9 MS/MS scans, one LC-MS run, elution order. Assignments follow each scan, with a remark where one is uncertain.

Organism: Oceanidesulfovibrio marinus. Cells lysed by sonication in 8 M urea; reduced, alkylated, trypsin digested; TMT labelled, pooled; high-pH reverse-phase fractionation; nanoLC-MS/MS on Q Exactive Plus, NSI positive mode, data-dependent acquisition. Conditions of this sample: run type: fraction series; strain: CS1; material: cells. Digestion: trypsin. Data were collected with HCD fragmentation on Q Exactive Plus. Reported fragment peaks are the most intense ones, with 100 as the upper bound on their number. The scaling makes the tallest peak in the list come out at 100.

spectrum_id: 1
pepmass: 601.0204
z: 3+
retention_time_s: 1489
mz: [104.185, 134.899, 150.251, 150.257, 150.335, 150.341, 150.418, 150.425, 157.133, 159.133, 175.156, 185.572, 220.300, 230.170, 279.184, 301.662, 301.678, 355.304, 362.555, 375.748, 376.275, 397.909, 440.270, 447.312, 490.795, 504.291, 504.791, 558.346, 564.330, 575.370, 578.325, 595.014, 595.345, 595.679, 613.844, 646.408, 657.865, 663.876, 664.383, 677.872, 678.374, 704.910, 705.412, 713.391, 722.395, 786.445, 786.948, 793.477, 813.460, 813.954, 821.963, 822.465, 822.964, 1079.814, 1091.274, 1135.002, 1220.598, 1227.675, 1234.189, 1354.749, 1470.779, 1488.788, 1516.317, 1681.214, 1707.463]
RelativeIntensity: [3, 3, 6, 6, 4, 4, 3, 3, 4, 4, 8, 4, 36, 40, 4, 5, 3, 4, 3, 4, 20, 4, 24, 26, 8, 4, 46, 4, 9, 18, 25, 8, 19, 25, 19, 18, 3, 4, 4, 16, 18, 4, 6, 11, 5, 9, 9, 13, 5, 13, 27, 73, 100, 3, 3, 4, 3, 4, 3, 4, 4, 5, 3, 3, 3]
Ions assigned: y1 +K[+229.1629] at 376.275; y2 +A at 447.312; y3 +Q at 575.370; y4 +A at 646.408; y5 +F at 793.477; y8^2+ +K[+229.1629]EE at 704.910; b2^2+ +[+229.1629]-YK[+229.1629] at 375.748; b3^2+ +E at 440.270; b4^2+ +E at 504.791; b5^2+ +F at 578.325; b6^2+ +A at 613.844; b7 +Q at 1354.749; b7^2+ at 677.872; b8^2+ +A at 713.391; y3-17 at 558.346; p-18^3+ at 595.014; p-17^3+ at 595.345; cleaved tag at 230.170; p-17^3+ isotope at 595.679; b7^2+ isotope at 678.374; y8^2+ isotope at 705.412
Ranking: {"[+229.1629]-YK[+229.1629]EEFAQAK[+229.1629]": "99%"}
Mass error: +0.2 ppm
Matched intensity: 46%
Bonds covered: 8 of 8
Organism: Oceanidesulfovibrio marinus
Measured neutral mass: 1800.039 Da

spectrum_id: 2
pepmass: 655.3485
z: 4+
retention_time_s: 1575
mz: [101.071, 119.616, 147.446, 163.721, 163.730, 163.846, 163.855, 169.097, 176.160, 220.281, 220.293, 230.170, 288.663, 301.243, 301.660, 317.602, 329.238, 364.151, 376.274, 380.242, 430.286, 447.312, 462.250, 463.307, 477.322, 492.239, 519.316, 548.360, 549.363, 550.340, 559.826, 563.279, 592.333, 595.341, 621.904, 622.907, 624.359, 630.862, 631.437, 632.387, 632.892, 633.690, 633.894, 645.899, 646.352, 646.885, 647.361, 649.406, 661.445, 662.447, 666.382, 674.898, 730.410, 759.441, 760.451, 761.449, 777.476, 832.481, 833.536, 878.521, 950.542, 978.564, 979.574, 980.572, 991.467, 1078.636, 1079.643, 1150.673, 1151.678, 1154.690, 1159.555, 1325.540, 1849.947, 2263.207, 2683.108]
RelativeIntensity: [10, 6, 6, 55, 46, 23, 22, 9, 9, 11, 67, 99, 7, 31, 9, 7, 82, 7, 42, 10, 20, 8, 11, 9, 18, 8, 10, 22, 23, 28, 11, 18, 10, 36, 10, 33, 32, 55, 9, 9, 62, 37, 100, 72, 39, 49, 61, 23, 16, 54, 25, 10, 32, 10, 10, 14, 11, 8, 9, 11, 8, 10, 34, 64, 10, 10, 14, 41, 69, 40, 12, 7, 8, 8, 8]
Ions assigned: y4 at 492.239; y5 +A at 563.279; y9 at 991.467; y11 +PA at 1159.555; b6^2+ at 559.826; b7^2+ +A at 595.341; b8^2+ +A at 630.862; b9^2+ +A at 666.382; b10^2+ +Q at 730.410; imm. Q at 101.071; cleaved tag at 230.170
Ranking: {"[+229.1629]-K[+229.1629]TAEETAAAQPAEDALAESTR": "90%"}
Mass error: +1.8 ppm
Matched intensity: 16%
Bonds covered: 8 of 20
Measured neutral mass: 2617.365 Da

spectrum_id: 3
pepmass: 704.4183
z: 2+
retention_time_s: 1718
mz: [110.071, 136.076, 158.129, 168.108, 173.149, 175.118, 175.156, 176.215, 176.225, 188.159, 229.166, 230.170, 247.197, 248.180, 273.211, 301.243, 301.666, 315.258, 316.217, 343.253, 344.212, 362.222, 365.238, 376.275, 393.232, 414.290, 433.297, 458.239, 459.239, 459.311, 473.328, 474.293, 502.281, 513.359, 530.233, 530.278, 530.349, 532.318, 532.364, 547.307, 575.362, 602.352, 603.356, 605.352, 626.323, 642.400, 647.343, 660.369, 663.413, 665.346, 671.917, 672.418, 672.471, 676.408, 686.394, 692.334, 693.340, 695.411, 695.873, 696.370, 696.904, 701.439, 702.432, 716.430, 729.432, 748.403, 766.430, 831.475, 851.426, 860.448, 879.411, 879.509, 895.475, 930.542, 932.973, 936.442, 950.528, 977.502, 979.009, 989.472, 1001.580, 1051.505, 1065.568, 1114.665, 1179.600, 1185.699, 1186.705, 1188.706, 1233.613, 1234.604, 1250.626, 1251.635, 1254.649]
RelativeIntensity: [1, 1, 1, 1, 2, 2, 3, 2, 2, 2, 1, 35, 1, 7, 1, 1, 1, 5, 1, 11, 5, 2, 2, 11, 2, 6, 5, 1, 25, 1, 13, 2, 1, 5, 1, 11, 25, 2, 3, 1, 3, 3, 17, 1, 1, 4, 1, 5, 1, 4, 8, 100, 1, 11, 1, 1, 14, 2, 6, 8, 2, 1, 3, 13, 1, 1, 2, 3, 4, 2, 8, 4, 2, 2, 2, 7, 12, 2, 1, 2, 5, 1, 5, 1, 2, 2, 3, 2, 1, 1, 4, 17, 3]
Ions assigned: y1 +K[+229.1629] at 376.275; y2 +G at 433.297; y3 +V at 532.364; y5 +SM[+15.9949] at 766.430; y6 +E at 895.475; y8 +AV at 1065.568; b1 +[+229.1629]-I at 343.253; b2 +A at 414.290; b3 +V at 513.359; b4 +E at 642.400; b5 +S at 729.432; y5-64 at 702.432; y6-64 at 831.475; y7-64 at 930.542; y8-64 at 1001.580; a1 at 315.258; a5 at 701.439; p-64^2+ at 672.418; p-18^2+ at 695.411; cleaved tag at 230.170
Ranking: {"[+229.1629]-IAVESM[+15.9949]VGK[+229.1629]": "90%"}
Mass error: +0.8 ppm
Matched intensity: 40%
Bonds covered: 8 of 8
Measured neutral mass: 1406.822 Da
Probable second peptide in the scan: [+229.1629]-NDAYWGPK[+229.1629], charge 2, m/z 704.89; its peaks: b2 at 459.239; y2 at 473.328; b3 at 530.278; y3 at 530.349; b4 at 693.340; y4 at 716.430; b6 at 936.442; y6 at 950.528

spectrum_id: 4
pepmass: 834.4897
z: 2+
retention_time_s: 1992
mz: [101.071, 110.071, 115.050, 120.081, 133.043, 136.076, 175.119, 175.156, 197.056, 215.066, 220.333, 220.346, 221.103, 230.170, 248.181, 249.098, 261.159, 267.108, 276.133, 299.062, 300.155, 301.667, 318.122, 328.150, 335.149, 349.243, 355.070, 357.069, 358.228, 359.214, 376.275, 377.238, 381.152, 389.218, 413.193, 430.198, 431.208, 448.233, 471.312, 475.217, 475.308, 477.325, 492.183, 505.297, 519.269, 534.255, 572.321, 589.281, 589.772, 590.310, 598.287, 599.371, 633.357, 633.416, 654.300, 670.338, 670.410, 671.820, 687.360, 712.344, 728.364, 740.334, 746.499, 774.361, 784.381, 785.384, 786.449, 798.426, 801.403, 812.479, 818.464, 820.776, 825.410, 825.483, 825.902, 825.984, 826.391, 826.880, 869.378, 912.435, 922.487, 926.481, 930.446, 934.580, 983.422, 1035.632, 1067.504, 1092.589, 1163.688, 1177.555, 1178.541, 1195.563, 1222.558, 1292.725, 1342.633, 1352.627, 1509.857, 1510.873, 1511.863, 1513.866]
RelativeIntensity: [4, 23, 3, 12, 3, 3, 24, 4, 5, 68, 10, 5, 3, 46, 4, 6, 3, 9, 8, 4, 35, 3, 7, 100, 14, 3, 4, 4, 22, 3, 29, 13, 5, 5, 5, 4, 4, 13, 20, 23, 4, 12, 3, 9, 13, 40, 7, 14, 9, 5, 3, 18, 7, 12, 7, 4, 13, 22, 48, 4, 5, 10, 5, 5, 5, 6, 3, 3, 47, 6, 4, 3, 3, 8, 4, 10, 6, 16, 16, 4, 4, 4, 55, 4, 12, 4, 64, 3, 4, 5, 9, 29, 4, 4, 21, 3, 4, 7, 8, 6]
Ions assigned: y1 +K[+229.1629] at 376.275; y2 +T at 477.325; y4 +GV at 633.416; y5 +L at 746.499; y7 +TS at 934.580; y8 +T at 1035.632; y9 +Q at 1163.688; b1 +[+229.1629]-F at 377.238; b2 +Q at 505.297; b3 +Q at 633.357; b6 +TTS at 922.487; b8 +LG at 1092.589; a1 at 349.243; p-18^2+ at 825.483; p-17^2+ at 825.984; imm. Q at 101.071; imm. F at 120.081; cleaved tag at 230.170
Ranking: {"[+229.1629]-FQQTTSLGVTK[+229.1629]": "90%"}
Mass error: -0.7 ppm
Matched intensity: 15%
Bonds covered: 9 of 10
Measured neutral mass: 1666.965 Da

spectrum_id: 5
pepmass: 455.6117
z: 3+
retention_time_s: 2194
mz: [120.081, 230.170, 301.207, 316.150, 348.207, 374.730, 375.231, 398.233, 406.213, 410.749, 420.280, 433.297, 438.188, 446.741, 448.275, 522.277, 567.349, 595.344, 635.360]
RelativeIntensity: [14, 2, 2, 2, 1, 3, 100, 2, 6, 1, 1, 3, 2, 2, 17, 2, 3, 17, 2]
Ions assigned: y2 +GK[+229.1629] at 433.297; b2 +[+229.1629]-EY at 522.277; b3 +I at 635.360; cleaved tag at 230.170
Ranking: {"[+229.1629]-EYIPSIGK[+229.1629]": "90%"}
Mass error: +1.2 ppm
Matched intensity: 5%
Bonds covered: 3 of 7
Organism: Oceanidesulfovibrio marinus
Measured neutral mass: 1363.813 Da

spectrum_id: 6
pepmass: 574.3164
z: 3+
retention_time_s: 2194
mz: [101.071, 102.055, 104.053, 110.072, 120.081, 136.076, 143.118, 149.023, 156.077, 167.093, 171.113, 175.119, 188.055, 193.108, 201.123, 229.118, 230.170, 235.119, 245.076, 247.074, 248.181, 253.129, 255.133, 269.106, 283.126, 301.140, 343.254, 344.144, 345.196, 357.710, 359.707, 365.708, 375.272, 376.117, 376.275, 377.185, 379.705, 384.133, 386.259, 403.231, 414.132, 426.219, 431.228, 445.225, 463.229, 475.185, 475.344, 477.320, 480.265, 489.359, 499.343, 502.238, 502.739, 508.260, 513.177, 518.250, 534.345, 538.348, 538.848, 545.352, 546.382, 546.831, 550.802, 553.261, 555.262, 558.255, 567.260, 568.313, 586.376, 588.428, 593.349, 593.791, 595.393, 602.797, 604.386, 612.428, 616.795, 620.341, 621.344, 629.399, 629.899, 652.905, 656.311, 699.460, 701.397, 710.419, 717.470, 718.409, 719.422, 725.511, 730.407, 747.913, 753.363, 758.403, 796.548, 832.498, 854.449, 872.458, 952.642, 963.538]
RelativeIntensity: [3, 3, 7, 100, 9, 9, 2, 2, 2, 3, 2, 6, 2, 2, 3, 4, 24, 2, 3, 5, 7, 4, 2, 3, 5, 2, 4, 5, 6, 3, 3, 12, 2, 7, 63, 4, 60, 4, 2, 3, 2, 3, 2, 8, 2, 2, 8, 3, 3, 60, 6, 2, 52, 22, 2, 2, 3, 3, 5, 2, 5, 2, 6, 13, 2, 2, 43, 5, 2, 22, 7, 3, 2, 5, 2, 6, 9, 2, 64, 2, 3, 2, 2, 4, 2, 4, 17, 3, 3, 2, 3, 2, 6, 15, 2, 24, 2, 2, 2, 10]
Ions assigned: y1 +K[+229.1629] at 376.275; y2 +I at 489.359; y3 +V at 588.428; y4 +E at 717.470; y5 +D at 832.498; y6 +M at 963.538; y7^2+ +H at 550.802; b1 +[+229.1629]-D at 345.196; b2 +Y at 508.260; b3 +I at 621.344; b4 +H at 758.403; b4^2+ at 379.705; b5^2+ +M at 445.225; b6^2+ +D at 502.739; b7^2+ +E at 567.260; b8^2+ +V at 616.795; y4-18 at 699.460; b7-18^2+ at 558.255; a2 at 480.265; a3 at 593.349; a4 at 730.407; p-18^3+ at 568.313; int EV-28 at 201.123; int EV at 229.118; int DE at 245.076; int MD at 247.074; int HM at 269.106; int DEV at 344.144; int MDE at 376.117; int HMD at 384.133; int MDEV at 475.185; int HMDE at 513.177; imm. E at 102.055; imm. M at 104.053; imm. H at 110.072; imm. Y at 136.076; cleaved tag at 230.170
Ranking: {"[+229.1629]-DYIHMDEVIK[+229.1629]": "99%"}
Mass error: +0.1 ppm
Matched intensity: 76%
Bonds covered: 9 of 9
Measured neutral mass: 1719.927 Da

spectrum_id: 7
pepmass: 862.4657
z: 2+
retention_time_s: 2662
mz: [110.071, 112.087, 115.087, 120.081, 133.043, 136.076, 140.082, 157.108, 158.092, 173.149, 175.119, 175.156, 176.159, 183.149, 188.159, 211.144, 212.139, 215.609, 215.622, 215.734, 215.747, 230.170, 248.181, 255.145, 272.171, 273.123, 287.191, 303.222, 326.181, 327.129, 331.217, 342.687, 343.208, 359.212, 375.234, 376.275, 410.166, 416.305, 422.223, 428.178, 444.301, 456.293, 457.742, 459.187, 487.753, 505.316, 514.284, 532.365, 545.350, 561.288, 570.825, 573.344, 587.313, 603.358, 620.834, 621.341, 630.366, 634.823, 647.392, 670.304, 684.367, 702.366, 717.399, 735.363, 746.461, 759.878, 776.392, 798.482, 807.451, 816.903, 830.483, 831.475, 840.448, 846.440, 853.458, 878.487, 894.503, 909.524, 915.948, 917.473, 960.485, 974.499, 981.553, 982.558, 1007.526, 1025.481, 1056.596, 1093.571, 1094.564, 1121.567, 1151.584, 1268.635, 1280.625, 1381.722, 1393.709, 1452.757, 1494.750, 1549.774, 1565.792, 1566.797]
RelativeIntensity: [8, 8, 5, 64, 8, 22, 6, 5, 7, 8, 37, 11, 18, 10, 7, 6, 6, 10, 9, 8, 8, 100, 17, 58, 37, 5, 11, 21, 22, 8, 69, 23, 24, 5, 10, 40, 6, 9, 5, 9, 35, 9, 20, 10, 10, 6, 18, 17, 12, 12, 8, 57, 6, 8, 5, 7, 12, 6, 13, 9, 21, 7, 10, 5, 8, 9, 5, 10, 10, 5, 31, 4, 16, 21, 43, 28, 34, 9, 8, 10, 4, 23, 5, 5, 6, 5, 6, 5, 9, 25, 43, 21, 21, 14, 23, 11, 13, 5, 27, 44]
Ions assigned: y1 +R at 175.119; y2 +P at 272.171; y3 +A at 343.208; y4 +I at 456.293; y5 +F at 603.358; y7 +GF at 807.451; y8 +A at 878.487; y9 +E at 1007.526; y10 +S at 1094.564; y11 +G at 1151.584; y12 +E at 1280.625; y13 +L at 1393.709; b1 +[+229.1629]-T at 331.217; b2 +L at 444.301; b3 +E at 573.344; b4 +G at 630.366; b5 +S at 717.399; b6 +E at 846.440; b7 +A at 917.473; b8 +G at 974.499; b9 +F at 1121.567; b10 +F at 1268.635; b11 +I at 1381.722; b12 +A at 1452.757; y1-18 at 157.108; y1-17 at 158.092; y2-17 at 255.145; y3-17 at 326.181; a1 at 303.222; a2 at 416.305; a3 at 545.350; a9 at 1093.571; p-18^2+ at 853.458; imm. R-17 at 112.087; imm. F at 120.081; cleaved tag at 230.170
Ranking: {"[+229.1629]-TLEGSEAGFFIAPR": "99%"}
Mass error: +1.4 ppm
Matched intensity: 56%
Bonds covered: 13 of 13
Organism: Oceanidesulfovibrio marinus
Measured neutral mass: 1722.917 Da

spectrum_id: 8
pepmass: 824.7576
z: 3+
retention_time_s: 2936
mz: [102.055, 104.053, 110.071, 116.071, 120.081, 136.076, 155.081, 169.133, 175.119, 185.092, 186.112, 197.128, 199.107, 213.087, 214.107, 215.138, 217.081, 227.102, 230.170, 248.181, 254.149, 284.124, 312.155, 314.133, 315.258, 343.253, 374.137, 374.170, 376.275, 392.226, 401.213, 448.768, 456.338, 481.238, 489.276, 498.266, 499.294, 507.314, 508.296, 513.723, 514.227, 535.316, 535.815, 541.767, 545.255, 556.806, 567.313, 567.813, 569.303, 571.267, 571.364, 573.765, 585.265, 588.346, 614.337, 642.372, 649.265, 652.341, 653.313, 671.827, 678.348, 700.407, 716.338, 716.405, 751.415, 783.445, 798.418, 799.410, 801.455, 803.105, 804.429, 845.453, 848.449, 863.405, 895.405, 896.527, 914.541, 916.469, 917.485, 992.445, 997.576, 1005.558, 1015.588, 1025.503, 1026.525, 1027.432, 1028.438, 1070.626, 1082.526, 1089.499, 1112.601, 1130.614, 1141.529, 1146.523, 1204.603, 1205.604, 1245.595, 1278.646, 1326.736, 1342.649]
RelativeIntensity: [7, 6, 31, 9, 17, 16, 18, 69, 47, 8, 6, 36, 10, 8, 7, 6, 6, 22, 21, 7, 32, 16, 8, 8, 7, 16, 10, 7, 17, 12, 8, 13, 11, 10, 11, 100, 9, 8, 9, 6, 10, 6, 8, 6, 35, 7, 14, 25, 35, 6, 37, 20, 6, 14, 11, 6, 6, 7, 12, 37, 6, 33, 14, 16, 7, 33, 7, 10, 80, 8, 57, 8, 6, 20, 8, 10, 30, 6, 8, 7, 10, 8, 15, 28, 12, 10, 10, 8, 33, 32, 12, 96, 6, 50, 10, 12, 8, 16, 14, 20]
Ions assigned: y1 +R at 175.119; y3 +PE at 401.213; y4 +P at 498.266; y5 +A at 569.303; y6 +M[+15.9949] at 716.338; y7 +F at 863.405; y8 +E at 992.445; y9 +P at 1089.499; y9^2+ at 545.255; y10 +G at 1146.523; y10^2+ at 573.765; y11 +V at 1245.595; y12 +P at 1342.649; y12^2+ at 671.827; b1 +[+229.1629]-I at 343.253; b2 +L at 456.338; b3 +D at 571.364; b4 +E at 700.407; b5 +T at 801.455; b6 +I at 914.541; b7 +T at 1015.588; b8 +D at 1130.614; b10 +PV at 1326.736; y4-17 at 481.238; y6-64 at 652.341; y7-64 at 799.410; y9-64 at 1025.503; y10-64 at 1082.526; y10-64^2+ at 541.767; y12-64 at 1278.646; b5-18 at 783.445; b6-18 at 896.527; b7-18 at 997.576; b8-18 at 1112.601; a1 at 315.258; int GP at 155.081; int PV-28 at 169.133; int DP-28 at 185.092; int PV at 197.128; int PE-28 at 199.107; int DP at 213.087; int TI at 215.138; int TD at 217.081; int PE at 227.102; int PVG at 254.149; int GPE at 284.124; int DPV at 312.155; int TDP at 314.133; int PEF at 374.170; imm. E at 102.055; imm. M at 104.053; imm. F at 120.081; cleaved tag at 230.170
Ranking: {"[+229.1629]-ILDETITDPVGPEFM[+15.9949]APPER": "99%"}
Mass error: +2.1 ppm
Matched intensity: 71%
Bonds covered: 18 of 19
Organism: Oceanidesulfovibrio marinus
Measured neutral mass: 2471.251 Da

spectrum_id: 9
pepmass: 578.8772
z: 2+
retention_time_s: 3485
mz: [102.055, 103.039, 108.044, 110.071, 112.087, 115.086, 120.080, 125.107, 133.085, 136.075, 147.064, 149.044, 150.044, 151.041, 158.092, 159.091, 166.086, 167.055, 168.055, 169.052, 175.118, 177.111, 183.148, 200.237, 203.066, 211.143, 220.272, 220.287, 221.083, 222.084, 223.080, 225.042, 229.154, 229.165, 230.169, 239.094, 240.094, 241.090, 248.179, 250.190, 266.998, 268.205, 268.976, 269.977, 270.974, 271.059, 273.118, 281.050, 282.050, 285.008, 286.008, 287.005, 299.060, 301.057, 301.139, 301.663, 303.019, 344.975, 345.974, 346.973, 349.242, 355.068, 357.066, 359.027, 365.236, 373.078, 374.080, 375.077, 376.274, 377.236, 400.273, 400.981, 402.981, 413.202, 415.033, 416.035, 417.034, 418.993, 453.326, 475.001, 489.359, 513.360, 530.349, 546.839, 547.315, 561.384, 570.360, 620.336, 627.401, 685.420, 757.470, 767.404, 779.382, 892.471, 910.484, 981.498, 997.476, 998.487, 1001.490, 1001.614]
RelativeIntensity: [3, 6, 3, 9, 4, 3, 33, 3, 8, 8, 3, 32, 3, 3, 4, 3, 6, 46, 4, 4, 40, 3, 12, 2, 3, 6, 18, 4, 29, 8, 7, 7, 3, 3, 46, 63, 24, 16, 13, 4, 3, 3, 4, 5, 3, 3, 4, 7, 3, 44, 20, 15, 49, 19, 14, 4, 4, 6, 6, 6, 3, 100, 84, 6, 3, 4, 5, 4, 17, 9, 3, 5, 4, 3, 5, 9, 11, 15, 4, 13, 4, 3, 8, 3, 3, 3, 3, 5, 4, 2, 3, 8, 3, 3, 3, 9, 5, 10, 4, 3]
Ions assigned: y1 +K[+229.1629] at 376.274; y3 +PG at 530.349; y5 +LN at 757.470; b2 +[+229.1629]-GI at 400.273; b3 +L at 513.360; b4 +N at 627.401; p-17^2+ at 570.360; cleaved tag at 230.169
Ranking: {"[+229.1629]-GILNPGK[+229.1629]": "55%", "[+229.1629]-GLLNPGK[+229.1629]": "15%"}
These differ only by I and L, which have the same mass.
Measured neutral mass: 1155.740 Da